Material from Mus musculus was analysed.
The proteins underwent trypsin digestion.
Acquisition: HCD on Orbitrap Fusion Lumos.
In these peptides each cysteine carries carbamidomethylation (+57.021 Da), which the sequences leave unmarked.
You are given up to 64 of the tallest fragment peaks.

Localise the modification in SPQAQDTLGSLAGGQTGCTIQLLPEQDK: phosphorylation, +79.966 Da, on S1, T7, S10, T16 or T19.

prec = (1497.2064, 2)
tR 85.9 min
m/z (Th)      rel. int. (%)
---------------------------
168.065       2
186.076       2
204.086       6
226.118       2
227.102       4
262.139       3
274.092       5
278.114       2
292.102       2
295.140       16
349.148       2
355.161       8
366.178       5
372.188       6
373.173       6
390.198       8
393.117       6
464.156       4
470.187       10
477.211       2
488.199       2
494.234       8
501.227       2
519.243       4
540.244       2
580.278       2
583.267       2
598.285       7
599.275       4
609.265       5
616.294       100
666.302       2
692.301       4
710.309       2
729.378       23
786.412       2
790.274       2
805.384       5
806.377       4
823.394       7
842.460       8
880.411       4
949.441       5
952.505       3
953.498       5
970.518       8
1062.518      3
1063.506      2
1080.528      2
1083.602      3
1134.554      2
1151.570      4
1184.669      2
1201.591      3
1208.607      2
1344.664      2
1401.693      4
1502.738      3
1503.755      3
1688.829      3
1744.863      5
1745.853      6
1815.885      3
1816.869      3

Assigned site S1: S[+79.9663]PQAQDTLGSLAGGQTGCTIQLLPEQDK. With the modification on S1 there is a fit to b3 at 393.117, b4 at 464.156 and y23^2+ at 1201.591; with it on T7 there is not. S1 accounts for b3 at 393.117, b4 at 464.156 and y23^2+ at 1201.591, which S10 cannot do. b3 at 393.117, b4 at 464.156 and y16 at 1744.863: consistent with S1, not with T16.

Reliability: secure, 99%
Ions assigned: 226.118 (int PQ); 227.102 (int PE); 262.139 (y2); 295.140 (b3-H3PO4); 355.161 (int PEQ); 366.178 (b4-H3PO4); 372.188 (y3-H2O); 373.173 (y3-NH3); 390.198 (y3); 393.117 (b3); 464.156 (b4); 470.187 (int PEQD); 494.234 (b5-H3PO4); 501.227 (y4-H2O); 519.243 (y4); 540.244 (int PQAQD); 598.285 (y5-H2O); 599.275 (y5-NH3); 609.265 (b6-H3PO4); 616.294 (y5); 710.309 (b7-H3PO4); 729.378 (y6); 790.274 (b7-H2O); 823.394 (b8-H3PO4); 842.460 (y7); 880.411 (b9-H3PO4); 952.505 (y8-H2O); 953.498 (y8-NH3); 970.518 (y8); 1080.528 (b11-H3PO4); 1083.602 (y9); 1151.570 (b12-H3PO4); 1184.669 (y10); 1201.591 (y23^2+); 1208.607 (b13-H3PO4); 1344.664 (y11); 1401.693 (y12); 1502.738 (y13); 1744.863 (y16); 1745.853 (y16 isotope); 1815.885 (y17)